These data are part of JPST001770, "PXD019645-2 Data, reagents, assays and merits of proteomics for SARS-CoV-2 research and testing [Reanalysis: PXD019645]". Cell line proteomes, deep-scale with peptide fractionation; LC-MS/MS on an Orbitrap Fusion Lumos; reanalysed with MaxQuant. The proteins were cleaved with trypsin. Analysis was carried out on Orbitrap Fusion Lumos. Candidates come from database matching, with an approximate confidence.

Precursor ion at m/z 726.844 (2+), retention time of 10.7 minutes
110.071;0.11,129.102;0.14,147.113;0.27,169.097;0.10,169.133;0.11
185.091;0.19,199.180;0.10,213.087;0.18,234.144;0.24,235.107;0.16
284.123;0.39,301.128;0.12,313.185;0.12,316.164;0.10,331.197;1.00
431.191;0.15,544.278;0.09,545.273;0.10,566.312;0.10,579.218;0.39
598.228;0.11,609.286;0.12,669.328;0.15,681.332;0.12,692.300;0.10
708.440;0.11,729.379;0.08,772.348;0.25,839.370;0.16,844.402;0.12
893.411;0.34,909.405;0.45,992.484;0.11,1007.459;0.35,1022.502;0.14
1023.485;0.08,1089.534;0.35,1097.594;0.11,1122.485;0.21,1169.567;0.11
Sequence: DPAFLHYYDPSK (99%)
Modified residues: none
Elemental formula: C69H93N15O20
Theoretical neutral mass: 1451.6721 Da
Share of listed intensity explained: 71%
Backbone bonds with an ion: 11 of 11
Measured neutral mass: 1451.673 Da
Ion assignments: 147.113 is y1+ | 234.144 is y2+ | 331.197 is y3+ | 609.286 is y5+ | 772.348 is y6+ | 909.405 is y7+ | 1169.567 is y9+ | 669.328 is y11++ | 213.087 is b2+ | 284.123 is b3+ | 431.191 is b4+ | 544.278 is b5+ | 681.332 is b6+ | 844.402 is b7+ | 1007.459 is b8+ | 1122.485 is b9+ | 129.102 is y1-H2O+ | 313.185 is y3-H2O+ | 185.091 is a2+ | 169.097 is internal PA | 301.128 is internal HY | 316.164 is internal PAF | 579.218 is internal HYYD | 110.071 is Imm-H